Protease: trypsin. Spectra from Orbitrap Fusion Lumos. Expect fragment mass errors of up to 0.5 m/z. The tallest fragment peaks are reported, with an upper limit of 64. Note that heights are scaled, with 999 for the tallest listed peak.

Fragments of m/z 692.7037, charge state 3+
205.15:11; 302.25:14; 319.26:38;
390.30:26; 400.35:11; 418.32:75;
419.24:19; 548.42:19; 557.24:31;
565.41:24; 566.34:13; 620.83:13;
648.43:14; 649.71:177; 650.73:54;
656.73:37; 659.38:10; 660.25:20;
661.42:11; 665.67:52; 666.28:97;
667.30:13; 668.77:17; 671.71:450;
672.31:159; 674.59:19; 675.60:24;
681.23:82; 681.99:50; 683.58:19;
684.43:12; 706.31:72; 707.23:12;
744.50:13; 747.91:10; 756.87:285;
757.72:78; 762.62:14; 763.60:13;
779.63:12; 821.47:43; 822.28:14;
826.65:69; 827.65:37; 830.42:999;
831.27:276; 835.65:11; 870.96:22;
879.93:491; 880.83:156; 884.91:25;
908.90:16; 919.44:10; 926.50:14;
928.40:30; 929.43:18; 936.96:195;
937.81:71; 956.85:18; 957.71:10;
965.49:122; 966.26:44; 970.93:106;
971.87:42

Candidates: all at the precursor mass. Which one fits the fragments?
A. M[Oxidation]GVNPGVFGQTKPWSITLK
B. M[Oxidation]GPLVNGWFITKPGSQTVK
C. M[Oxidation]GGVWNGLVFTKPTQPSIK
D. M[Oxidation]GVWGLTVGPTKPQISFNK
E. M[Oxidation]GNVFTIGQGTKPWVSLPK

E
Count of matched b and y ions: 9 for A, 8 for B, 6 for C, 5 for D and 17 for E.

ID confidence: 0.99
Labelled peaks: 830.42 y15 2+; 879.93 y16 2+; 756.87 y14 2+; 936.96 y17 2+; 649.71 y12 2+; 965.49 y18 2+ or b18 2+; 666.28 b6; 418.32 b4; 706.31 y13 2+; 826.65 y7; 319.26 b3; 827.65 y7 M+1; 557.24 y10 2+; 565.41 b5; 419.24 b4 M+1; 667.30 b6 M+1